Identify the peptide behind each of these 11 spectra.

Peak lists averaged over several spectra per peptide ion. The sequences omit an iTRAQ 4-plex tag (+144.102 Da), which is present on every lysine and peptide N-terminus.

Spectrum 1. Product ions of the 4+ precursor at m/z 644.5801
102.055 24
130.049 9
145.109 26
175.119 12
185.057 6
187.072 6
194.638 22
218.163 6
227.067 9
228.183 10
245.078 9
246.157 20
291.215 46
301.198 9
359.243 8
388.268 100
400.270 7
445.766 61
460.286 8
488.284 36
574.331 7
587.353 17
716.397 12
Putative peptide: TIEVEEDEPVKEGEEGEPK
Assignment confidence: probable
Fragment matches:
m/z 291.22: y1
m/z 388.27: y2
m/z 194.64: y2++
m/z 574.33: y4
m/z 246.16: b1
m/z 359.24: b2
m/z 488.28: b3
m/z 587.35: b4
m/z 716.40: b5
m/z 218.16: a1
m/z 460.29: a3
m/z 187.07: internal EG
m/z 227.07: internal ED-H2O
m/z 245.08: internal ED
m/z 102.06: immonium E
m/z 145.11: cleaved tag

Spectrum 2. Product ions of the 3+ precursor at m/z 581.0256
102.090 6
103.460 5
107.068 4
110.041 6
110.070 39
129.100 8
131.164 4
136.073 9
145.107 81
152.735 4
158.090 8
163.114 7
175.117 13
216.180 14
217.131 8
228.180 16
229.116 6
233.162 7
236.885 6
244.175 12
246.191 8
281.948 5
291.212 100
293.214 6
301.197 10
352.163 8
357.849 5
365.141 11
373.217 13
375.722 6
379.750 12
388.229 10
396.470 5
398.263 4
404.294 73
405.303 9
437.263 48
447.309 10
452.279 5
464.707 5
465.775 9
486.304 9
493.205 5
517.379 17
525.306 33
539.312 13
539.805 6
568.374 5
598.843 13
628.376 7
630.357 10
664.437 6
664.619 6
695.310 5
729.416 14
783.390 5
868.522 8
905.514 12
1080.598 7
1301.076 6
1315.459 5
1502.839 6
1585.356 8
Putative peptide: VELKDGFFILK
Assignment confidence: secure
Fragment matches:
m/z 291.21: y1
m/z 404.29: y2
m/z 517.38: y3
m/z 664.44: y4
m/z 868.52: y6
m/z 628.38: y8++
m/z 244.18: b1
m/z 373.22: b2
m/z 486.30: b3
m/z 379.75: b4++
m/z 437.26: b5++
m/z 465.78: b6++
m/z 539.31: b7++
m/z 216.18: a1
m/z 352.16: internal GFF
m/z 388.23: internal KD
m/z 630.36: internal ELKD
m/z 145.11: cleaved tag
m/z 405.30: y2 13C
m/z 539.81: b7++ 13C

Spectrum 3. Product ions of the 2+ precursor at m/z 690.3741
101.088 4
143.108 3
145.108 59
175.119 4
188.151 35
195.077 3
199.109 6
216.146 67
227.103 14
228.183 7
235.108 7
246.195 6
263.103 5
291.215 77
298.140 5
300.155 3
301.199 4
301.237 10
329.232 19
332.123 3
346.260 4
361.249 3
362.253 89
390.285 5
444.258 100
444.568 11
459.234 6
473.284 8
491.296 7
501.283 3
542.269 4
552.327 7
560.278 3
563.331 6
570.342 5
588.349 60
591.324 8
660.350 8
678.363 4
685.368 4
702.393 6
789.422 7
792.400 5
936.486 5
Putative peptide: AIDFSNPEAK
Assignment confidence: secure
Fragment matches:
m/z 291.22: y1
m/z 362.25: y2
m/z 491.30: y3
m/z 588.35: y4
m/z 702.39: y5
m/z 789.42: y6
m/z 936.49: y7
m/z 216.15: b1
m/z 329.23: b2
m/z 444.26: b3
m/z 591.32: b4
m/z 678.36: b5
m/z 792.40: b6
m/z 473.28: y3-H2O
m/z 570.34: y4-H2O
m/z 685.37: y5-NH3
m/z 660.35: b5-H2O
m/z 188.15: a1
m/z 301.24: a2
m/z 563.33: a4
m/z 199.11: internal PE-CO
m/z 227.10: internal PE
m/z 235.11: internal FS
m/z 263.10: internal DF
m/z 298.14: internal PEA
m/z 145.11: cleaved tag

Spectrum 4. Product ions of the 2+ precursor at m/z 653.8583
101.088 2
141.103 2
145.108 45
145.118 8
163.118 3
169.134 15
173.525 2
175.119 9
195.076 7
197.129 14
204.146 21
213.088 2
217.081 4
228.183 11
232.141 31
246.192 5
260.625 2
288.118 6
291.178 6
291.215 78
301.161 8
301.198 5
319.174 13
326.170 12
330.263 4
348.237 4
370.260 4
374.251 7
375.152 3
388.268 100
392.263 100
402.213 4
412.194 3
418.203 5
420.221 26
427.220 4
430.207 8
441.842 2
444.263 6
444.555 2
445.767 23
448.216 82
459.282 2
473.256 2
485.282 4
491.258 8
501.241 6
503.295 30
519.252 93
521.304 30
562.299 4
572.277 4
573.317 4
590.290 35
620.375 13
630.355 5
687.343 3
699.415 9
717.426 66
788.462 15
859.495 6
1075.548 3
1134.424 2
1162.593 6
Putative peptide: SSEAAPVETK
Assignment confidence: secure
Fragment matches:
m/z 291.22: y1
m/z 392.26: y2
m/z 521.30: y3
m/z 620.38: y4
m/z 717.43: y5
m/z 788.46: y6
m/z 859.50: y7
m/z 232.14: b1
m/z 319.17: b2
m/z 448.22: b3
m/z 519.25: b4
m/z 590.29: b5
m/z 687.34: b6
m/z 374.25: y2-H2O
m/z 503.30: y3-H2O
m/z 699.42: y5-H2O
m/z 301.16: b2-H2O
m/z 430.21: b3-H2O
m/z 501.24: b4-H2O
m/z 572.28: b5-H2O
m/z 204.15: a1
m/z 291.18: a2
m/z 420.22: a3
m/z 491.26: a4
m/z 562.30: a5
m/z 169.13: internal PV-CO
m/z 197.13: internal PV
m/z 217.08: internal SE
m/z 288.12: internal SEA
m/z 326.17: internal PVE
m/z 427.22: internal PVET
m/z 145.11: cleaved tag

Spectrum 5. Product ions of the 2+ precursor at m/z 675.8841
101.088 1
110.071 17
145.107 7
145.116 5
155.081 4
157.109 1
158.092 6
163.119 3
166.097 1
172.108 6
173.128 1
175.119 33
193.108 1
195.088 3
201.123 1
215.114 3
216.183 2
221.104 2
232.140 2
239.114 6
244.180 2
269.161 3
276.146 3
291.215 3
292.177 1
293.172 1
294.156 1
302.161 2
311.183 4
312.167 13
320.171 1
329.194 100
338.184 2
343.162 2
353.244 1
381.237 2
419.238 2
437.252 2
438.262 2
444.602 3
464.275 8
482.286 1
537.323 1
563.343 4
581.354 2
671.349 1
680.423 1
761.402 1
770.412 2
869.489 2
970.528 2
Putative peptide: VHTVVLNDPGR
Assignment confidence: secure
Fragment matches:
m/z 175.12: y1
m/z 232.14: y2
m/z 329.19: y3
m/z 671.35: y6
m/z 770.41: y7
m/z 869.49: y8
m/z 970.53: y9
m/z 244.18: b1
m/z 381.24: b2
m/z 482.29: b3
m/z 581.35: b4
m/z 680.42: b5
m/z 157.11: y1-H2O
m/z 158.09: y1-NH3
m/z 215.11: y2-NH3
m/z 311.18: y3-H2O
m/z 312.17: y3-NH3
m/z 464.28: b3-H2O
m/z 563.34: b4-H2O
m/z 216.18: a1
m/z 353.24: a2
m/z 155.08: internal PG
m/z 173.13: internal TV-CO
m/z 201.12: internal TV
m/z 221.10: internal HT-H2O
m/z 239.11: internal HT
m/z 320.17: internal HTV-H2O
m/z 338.18: internal HTV
m/z 343.16: internal LND
m/z 437.25: internal HTVV
m/z 110.07: immonium H
m/z 145.11: cleaved tag

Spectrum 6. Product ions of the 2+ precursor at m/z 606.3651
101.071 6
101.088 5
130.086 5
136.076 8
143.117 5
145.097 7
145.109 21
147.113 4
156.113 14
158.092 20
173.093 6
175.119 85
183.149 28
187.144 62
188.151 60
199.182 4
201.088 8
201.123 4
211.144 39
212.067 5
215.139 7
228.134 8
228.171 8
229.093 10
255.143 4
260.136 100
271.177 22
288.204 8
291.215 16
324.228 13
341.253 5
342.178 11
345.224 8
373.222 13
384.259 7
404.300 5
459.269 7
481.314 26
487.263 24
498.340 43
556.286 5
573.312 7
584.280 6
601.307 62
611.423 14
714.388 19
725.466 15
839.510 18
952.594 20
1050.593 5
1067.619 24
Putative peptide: DLNNLPLLR
Assignment confidence: secure
Fragment matches:
m/z 175.12: y1
m/z 288.20: y2
m/z 498.34: y4
m/z 611.42: y5
m/z 725.47: y6
m/z 839.51: y7
m/z 952.59: y8
m/z 260.14: b1
m/z 373.22: b2
m/z 487.26: b3
m/z 601.31: b4
m/z 714.39: b5
m/z 158.09: y1-NH3
m/z 271.18: y2-NH3
m/z 384.26: y3-NH3
m/z 481.31: y4-NH3
m/z 584.28: b4-NH3
m/z 345.22: a2
m/z 459.27: a3
m/z 573.31: a4
m/z 183.15: internal LP-CO
m/z 211.14: internal LP
m/z 228.13: internal LN
m/z 229.09: internal NN
m/z 324.23: internal LPL
m/z 342.18: internal LNN
m/z 145.11: cleaved tag

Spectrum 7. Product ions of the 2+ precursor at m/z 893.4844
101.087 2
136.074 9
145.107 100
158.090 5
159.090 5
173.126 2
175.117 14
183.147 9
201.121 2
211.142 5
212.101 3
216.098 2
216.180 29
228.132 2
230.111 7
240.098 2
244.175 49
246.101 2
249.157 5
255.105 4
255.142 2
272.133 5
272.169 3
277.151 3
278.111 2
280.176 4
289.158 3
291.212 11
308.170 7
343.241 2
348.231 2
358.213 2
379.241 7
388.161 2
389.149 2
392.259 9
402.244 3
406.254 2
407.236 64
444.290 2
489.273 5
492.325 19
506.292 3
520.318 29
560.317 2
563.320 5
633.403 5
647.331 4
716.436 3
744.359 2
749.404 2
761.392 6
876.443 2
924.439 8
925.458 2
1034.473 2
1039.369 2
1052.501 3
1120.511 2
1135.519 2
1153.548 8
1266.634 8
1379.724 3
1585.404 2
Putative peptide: VYILTQYNSASLNR
Assignment confidence: secure
Fragment matches:
m/z 175.12: y1
m/z 289.16: y2
m/z 402.24: y3
m/z 489.27: y4
m/z 560.32: y5
m/z 647.33: y6
m/z 761.39: y7
m/z 924.44: y8
m/z 1052.50: y9
m/z 1153.55: y10
m/z 1266.63: y11
m/z 1379.72: y12
m/z 244.18: b1
m/z 407.24: b2
m/z 520.32: b3
m/z 633.40: b4
m/z 158.09: y1-NH3
m/z 272.13: y2-NH3
m/z 744.36: y7-NH3
m/z 1135.52: y10-H2O
m/z 716.44: b5-H2O
m/z 216.18: a1
m/z 379.24: a2
m/z 492.33: a3
m/z 173.13: internal SL-CO
m/z 201.12: internal SL
m/z 212.10: internal TQ-H2O
m/z 228.13: internal LN
m/z 230.11: internal TQ
m/z 246.10: internal SAS
m/z 249.16: internal YI-CO
m/z 277.15: internal YI
m/z 278.11: internal YN
m/z 136.07: immonium Y
m/z 145.11: cleaved tag
m/z 925.46: y8 13C

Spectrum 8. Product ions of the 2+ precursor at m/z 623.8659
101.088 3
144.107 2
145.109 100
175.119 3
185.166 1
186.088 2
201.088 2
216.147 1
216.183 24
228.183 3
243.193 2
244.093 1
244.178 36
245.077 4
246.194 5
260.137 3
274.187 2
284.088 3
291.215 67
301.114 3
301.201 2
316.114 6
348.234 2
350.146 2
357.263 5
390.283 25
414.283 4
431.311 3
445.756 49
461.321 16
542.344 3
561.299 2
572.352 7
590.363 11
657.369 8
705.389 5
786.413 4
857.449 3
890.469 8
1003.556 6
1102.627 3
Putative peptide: VIGQDEAVK
Assignment confidence: secure
Fragment matches:
m/z 291.22: y1
m/z 390.28: y2
m/z 461.32: y3
m/z 590.36: y4
m/z 705.39: y5
m/z 890.47: y7
m/z 1003.56: y8
m/z 244.18: b1
m/z 357.26: b2
m/z 414.28: b3
m/z 542.34: b4
m/z 657.37: b5
m/z 786.41: b6
m/z 857.45: b7
m/z 274.19: y1-NH3
m/z 572.35: y4-H2O
m/z 216.18: a1
m/z 186.09: internal GQ
m/z 201.09: internal EA
m/z 244.09: internal QD
m/z 245.08: internal DE
m/z 301.11: internal GQD
m/z 316.11: internal DEA
m/z 145.11: cleaved tag

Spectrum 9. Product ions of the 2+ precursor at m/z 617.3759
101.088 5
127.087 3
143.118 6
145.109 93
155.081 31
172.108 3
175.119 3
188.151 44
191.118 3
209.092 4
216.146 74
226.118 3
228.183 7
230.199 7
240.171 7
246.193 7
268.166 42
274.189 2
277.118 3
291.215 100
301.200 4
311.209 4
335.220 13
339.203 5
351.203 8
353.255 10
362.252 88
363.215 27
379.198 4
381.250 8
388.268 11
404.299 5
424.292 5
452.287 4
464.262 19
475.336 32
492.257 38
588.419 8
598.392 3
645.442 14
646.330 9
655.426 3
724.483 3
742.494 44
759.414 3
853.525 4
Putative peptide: AFEPGLLAK
Assignment confidence: secure
Fragment matches:
m/z 291.22: y1
m/z 362.25: y2
m/z 475.34: y3
m/z 588.42: y4
m/z 645.44: y5
m/z 742.49: y6
m/z 216.15: b1
m/z 363.22: b2
m/z 492.26: b3
m/z 646.33: b5
m/z 759.41: b6
m/z 274.19: y1-NH3
m/z 853.53: y7-H2O
m/z 188.15: a1
m/z 335.22: a2
m/z 464.26: a3
m/z 127.09: internal PG-CO
m/z 155.08: internal PG
m/z 268.17: internal PGL
m/z 277.12: internal FE
m/z 381.25: internal PGLL
m/z 452.29: internal PGLLA
m/z 145.11: cleaved tag

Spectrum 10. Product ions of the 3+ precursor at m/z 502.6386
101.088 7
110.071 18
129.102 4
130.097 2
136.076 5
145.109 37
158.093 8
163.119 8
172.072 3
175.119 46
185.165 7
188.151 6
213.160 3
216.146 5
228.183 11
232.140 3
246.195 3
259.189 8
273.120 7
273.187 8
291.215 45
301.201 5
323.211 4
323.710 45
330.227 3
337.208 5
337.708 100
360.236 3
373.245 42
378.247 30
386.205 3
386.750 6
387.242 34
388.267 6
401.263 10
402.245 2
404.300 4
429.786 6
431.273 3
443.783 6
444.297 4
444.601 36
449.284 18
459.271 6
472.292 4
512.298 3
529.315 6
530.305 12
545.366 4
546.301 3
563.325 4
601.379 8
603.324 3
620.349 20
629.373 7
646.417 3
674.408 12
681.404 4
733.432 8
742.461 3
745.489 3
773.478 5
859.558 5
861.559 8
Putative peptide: AGKEVLGNASK
Assignment confidence: secure
Fragment matches:
m/z 291.22: y1
m/z 378.25: y2
m/z 449.28: y3
m/z 563.33: y4
m/z 620.35: y5
m/z 733.43: y6
m/z 216.15: b1
m/z 545.37: b3
m/z 273.19: b3++
m/z 674.41: b4
m/z 337.71: b4++
m/z 773.48: b5
m/z 387.24: b5++
m/z 443.78: b6++
m/z 472.29: b7++
m/z 529.32: b8++
m/z 360.24: y2-H2O
m/z 431.27: y3-H2O
m/z 546.30: y4-NH3
m/z 603.32: y5-NH3
m/z 188.15: a1
m/z 646.42: a4
m/z 745.49: a5
m/z 172.07: internal GN
m/z 185.17: internal VL-CO
m/z 213.16: internal VL
m/z 273.12: internal NAS
m/z 330.23: internal GK
m/z 402.25: internal KE
m/z 459.27: internal GKE
m/z 145.11: cleaved tag

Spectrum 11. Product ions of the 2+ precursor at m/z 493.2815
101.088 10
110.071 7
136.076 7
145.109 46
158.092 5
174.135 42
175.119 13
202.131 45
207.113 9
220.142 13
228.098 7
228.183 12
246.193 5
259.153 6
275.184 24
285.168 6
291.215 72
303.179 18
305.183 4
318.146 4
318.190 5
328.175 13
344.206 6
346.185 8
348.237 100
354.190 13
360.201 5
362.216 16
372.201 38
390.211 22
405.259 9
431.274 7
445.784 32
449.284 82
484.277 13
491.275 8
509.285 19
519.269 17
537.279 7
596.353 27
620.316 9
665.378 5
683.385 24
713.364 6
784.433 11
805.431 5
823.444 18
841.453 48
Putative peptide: GTSFTGK
Assignment confidence: secure
Fragment matches:
m/z 291.22: y1
m/z 348.24: y2
m/z 449.28: y3
m/z 596.35: y4
m/z 683.39: y5
m/z 784.43: y6
m/z 202.13: b1
m/z 303.18: b2
m/z 390.21: b3
m/z 537.28: b4
m/z 431.27: y3-H2O
m/z 665.38: y5-H2O
m/z 285.17: b2-H2O
m/z 372.20: b3-H2O
m/z 519.27: b4-H2O
m/z 620.32: b5-H2O
m/z 174.14: a1
m/z 275.18: a2
m/z 362.22: a3
m/z 509.29: a4
m/z 484.28: precursor-H2O++
m/z 145.11: cleaved tag

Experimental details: The sample material stems from Arabidopsis thaliana. Ion dissociation was performed by HCD.